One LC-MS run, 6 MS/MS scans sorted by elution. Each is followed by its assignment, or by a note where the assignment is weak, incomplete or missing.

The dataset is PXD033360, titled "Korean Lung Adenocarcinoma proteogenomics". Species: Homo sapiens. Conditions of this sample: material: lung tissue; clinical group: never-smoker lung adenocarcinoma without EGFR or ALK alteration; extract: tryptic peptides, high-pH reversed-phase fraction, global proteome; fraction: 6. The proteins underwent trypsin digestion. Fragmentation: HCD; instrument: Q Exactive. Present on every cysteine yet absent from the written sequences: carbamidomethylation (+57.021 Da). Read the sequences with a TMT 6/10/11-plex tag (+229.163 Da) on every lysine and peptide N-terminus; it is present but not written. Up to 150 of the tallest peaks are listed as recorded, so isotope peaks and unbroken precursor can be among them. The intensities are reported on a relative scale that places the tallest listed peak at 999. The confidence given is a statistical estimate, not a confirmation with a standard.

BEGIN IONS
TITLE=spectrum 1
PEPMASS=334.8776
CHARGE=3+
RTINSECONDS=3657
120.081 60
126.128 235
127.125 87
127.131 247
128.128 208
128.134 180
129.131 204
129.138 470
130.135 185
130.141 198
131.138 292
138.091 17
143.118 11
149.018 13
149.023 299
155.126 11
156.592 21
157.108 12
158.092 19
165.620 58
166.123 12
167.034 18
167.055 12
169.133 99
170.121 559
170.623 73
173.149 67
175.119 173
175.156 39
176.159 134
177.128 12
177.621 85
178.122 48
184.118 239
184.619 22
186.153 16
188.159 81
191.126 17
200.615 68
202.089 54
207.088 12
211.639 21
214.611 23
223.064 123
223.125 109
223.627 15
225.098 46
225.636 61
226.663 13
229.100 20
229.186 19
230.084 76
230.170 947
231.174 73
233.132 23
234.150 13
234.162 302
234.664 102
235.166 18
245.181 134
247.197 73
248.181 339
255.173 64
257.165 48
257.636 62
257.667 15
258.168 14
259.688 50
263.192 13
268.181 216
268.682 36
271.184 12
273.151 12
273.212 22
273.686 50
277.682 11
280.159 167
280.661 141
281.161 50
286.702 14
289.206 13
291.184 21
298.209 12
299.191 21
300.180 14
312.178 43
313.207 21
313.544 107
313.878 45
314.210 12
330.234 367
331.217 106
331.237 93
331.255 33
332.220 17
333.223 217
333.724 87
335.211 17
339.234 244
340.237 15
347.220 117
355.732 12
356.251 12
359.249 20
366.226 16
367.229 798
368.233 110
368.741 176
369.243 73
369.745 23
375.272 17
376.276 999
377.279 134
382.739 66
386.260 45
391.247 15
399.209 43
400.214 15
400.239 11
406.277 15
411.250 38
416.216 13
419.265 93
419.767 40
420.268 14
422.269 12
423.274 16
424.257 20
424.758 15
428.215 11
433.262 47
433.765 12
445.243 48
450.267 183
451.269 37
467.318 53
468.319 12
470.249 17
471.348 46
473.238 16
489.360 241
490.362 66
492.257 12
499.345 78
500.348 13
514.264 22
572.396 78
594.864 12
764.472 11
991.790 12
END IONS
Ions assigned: no ion series assigned
Rank 1: not identified
Observed mass: 1001.611 Da

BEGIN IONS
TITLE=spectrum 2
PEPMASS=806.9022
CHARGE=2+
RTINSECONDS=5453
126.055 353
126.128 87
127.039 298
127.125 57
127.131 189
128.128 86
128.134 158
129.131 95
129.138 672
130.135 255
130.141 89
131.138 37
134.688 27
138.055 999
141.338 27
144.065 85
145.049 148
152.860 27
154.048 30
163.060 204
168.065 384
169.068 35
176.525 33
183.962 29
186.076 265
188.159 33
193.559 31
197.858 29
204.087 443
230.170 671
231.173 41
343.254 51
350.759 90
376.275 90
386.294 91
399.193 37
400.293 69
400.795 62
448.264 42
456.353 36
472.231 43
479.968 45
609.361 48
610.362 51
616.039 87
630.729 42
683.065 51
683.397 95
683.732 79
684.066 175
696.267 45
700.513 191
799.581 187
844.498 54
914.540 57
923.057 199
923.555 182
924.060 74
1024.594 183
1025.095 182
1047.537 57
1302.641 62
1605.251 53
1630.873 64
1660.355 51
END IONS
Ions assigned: no ion series assigned
Rank 1: none found
Observed mass: 1611.790 Da

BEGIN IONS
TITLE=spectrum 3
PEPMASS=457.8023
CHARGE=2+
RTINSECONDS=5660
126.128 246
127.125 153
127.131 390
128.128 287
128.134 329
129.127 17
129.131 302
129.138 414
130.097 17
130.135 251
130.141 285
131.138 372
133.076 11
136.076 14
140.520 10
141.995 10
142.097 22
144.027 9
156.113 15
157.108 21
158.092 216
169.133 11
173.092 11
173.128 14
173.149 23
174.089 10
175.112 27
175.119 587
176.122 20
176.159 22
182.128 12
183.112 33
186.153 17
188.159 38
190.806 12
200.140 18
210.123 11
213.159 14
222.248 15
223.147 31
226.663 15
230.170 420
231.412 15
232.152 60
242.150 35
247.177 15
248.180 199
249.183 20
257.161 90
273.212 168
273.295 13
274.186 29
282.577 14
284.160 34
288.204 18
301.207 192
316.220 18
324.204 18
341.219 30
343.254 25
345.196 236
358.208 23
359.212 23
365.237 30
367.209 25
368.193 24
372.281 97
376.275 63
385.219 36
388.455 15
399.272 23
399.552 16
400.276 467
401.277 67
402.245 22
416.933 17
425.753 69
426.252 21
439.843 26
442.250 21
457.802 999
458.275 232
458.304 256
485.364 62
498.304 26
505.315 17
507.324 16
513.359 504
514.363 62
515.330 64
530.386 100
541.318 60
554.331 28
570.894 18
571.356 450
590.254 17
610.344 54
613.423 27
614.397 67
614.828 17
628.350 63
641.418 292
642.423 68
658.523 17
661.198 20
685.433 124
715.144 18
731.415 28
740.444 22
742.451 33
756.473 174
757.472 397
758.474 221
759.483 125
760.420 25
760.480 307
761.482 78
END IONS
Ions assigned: no ion series assigned
Rank 1: no reliable match
Observed mass: 913.590 Da

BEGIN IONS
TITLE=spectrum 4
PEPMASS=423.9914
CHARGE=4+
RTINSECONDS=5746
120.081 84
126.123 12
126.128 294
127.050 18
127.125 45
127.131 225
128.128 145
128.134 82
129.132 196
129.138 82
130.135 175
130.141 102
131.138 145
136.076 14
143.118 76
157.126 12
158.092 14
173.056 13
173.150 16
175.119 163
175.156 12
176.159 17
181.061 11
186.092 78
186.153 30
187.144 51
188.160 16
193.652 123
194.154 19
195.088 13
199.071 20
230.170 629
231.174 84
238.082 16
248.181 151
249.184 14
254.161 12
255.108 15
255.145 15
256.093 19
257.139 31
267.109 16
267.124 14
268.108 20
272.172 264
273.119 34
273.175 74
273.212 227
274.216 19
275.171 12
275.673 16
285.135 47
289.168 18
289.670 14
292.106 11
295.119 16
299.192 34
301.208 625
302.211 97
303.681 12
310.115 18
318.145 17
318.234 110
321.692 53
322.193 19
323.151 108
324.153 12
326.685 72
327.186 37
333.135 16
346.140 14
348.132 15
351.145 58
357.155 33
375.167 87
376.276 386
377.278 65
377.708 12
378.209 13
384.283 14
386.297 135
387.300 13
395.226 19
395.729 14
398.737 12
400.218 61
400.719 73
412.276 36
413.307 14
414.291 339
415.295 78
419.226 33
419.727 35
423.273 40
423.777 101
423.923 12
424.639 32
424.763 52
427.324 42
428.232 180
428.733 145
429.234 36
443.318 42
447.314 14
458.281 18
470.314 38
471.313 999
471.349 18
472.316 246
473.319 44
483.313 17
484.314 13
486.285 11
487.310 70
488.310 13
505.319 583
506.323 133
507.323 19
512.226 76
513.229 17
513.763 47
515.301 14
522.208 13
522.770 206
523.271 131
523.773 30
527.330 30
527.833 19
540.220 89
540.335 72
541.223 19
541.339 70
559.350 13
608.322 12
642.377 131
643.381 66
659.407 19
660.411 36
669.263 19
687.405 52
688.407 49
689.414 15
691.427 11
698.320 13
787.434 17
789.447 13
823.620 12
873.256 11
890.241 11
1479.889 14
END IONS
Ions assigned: no ion series assigned
Rank 1: not identified
Observed mass: 1691.936 Da

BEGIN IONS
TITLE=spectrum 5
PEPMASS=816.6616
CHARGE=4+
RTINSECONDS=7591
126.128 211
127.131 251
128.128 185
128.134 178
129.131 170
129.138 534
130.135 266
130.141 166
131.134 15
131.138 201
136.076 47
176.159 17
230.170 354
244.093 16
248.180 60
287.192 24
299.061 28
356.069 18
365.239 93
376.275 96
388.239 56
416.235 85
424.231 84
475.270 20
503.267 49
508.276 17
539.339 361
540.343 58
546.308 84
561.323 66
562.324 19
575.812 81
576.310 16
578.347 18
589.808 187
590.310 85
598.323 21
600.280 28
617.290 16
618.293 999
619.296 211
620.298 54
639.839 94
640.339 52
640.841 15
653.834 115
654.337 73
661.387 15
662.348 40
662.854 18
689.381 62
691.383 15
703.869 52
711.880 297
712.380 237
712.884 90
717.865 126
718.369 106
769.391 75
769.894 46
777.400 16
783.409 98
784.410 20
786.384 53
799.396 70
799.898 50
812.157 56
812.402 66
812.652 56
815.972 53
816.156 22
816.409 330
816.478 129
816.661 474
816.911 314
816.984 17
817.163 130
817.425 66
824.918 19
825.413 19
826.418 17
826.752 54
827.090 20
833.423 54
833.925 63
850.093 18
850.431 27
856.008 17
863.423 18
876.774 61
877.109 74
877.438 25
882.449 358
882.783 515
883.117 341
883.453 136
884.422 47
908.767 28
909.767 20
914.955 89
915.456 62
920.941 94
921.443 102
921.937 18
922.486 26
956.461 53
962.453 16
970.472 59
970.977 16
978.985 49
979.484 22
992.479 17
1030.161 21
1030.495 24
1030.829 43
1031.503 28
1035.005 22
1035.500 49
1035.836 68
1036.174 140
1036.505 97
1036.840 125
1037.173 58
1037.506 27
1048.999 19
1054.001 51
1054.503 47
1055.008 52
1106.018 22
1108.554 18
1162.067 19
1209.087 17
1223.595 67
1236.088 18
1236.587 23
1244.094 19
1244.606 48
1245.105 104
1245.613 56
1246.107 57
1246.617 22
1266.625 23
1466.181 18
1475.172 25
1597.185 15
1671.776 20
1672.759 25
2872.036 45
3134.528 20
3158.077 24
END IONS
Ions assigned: no ion series assigned
Rank 1: not identified
Observed mass: 3262.617 Da

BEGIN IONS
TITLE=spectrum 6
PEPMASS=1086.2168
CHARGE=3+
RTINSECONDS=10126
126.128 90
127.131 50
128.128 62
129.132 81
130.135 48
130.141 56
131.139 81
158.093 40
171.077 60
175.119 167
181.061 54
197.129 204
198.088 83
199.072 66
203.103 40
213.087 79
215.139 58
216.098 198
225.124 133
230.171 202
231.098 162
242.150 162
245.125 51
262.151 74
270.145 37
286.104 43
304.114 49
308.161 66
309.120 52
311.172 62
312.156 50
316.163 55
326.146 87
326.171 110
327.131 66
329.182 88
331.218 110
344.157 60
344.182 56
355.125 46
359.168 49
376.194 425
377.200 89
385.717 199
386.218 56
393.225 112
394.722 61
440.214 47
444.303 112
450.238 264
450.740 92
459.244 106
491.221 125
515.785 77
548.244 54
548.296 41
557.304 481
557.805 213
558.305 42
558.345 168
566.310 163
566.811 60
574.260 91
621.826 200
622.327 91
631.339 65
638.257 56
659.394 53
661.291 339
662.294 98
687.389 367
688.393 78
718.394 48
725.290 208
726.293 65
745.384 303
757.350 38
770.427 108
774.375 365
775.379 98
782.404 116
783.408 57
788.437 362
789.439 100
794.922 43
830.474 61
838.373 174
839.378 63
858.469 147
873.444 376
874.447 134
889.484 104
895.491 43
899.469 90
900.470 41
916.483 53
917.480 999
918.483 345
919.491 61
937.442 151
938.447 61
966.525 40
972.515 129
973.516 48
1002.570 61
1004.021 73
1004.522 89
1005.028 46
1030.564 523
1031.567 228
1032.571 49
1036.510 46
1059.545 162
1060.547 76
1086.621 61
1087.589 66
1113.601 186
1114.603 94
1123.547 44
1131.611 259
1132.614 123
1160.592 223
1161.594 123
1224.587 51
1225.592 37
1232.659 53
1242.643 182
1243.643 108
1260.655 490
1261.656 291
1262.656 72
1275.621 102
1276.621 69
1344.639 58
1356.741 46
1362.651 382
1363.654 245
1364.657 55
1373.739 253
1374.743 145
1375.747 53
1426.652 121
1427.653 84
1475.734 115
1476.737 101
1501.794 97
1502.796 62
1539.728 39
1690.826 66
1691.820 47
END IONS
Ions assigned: no ion series assigned
Rank 1: not identified
Observed mass: 3255.629 Da